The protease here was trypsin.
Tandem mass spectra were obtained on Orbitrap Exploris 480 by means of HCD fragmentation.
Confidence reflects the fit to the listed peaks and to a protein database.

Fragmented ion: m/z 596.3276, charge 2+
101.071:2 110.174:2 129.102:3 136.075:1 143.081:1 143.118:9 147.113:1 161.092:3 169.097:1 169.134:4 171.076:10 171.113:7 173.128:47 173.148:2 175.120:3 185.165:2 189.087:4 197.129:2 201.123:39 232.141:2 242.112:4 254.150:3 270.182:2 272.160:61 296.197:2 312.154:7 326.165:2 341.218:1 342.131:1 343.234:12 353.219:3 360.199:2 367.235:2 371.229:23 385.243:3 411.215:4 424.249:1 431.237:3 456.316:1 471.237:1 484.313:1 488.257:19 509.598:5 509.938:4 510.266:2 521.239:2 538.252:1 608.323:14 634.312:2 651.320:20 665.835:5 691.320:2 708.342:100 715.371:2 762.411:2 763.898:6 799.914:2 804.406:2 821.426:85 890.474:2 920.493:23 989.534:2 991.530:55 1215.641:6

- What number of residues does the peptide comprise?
  12 amino acid residues.

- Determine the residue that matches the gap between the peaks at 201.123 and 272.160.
  The gap comes to 71.037. The residue that fits is alanine (A), residue mass 71.037.

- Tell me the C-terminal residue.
  Arginine, i.e. R.

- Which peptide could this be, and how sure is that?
  TVAVIGYGAQGR
Probability: 99%

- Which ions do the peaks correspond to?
  101.071 is Imm-Q | 136.075 is Imm-Y | 143.118 is internal VA-CO | 171.113 is internal VA | 173.128 is a2 | 175.120 is y1 | 201.123 is b2 | 232.141 is y2 | 254.150 is b3-H2O | 270.182 is internal VAV | 272.160 is b3 | 326.165 is y6++ | 341.218 is internal AVIG | 343.234 is a4 | 353.219 is b4-H2O | 360.199 is y3 | 371.229 is b4 | 411.215 is y8++ | 431.237 is y4 | 456.316 is a5 | 484.313 is b5 | 488.257 is y5 | 651.320 is y6 | 691.320 is y7-NH3 | 708.342 is y7 | 804.406 is y8-NH3 | 821.426 is y8 | 920.493 is y9 | 991.530 is y10

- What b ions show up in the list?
  b2, b3, b4 and b5.

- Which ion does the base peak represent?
  m/z 708.342 is labelled y7, which refers to the last 7 residues (GYGAQGR), charge 1+.

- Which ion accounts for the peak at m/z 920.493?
  m/z 920.493 is due to y9, that is, the last 9 residues (VIGYGAQGR), charge 1+.